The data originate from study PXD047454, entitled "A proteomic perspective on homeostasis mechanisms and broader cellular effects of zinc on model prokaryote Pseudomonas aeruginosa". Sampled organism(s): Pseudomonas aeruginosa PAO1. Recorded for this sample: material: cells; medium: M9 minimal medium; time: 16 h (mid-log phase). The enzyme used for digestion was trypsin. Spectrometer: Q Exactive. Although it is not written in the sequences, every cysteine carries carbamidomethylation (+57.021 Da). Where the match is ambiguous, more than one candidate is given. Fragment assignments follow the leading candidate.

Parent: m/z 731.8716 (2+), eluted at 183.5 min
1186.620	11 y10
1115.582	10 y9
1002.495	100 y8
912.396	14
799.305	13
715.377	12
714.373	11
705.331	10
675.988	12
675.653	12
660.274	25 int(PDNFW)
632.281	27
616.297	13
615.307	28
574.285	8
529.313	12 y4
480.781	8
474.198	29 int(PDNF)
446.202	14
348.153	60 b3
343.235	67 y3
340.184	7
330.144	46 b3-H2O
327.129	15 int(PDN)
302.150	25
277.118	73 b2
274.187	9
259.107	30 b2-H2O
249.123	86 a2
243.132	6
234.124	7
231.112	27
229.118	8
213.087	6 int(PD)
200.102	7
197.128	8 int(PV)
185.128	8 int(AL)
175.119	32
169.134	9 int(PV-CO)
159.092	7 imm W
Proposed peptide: EFALPDNFWPVK
Confidence: 0.90
PTMs: none
Calculated monoisotopic mass: 1461.7293 Da
Error: -0.4 ppm
Share of listed intensity explained: 66%
Cleavages seen: 5 of 11
From protein: Uncharacterized protein (PA3238, Q9HZ02)
Taxon: Pseudomonas aeruginosa
Residues whose order the peaks leave open: E1-F2, P5-F8, P10-K12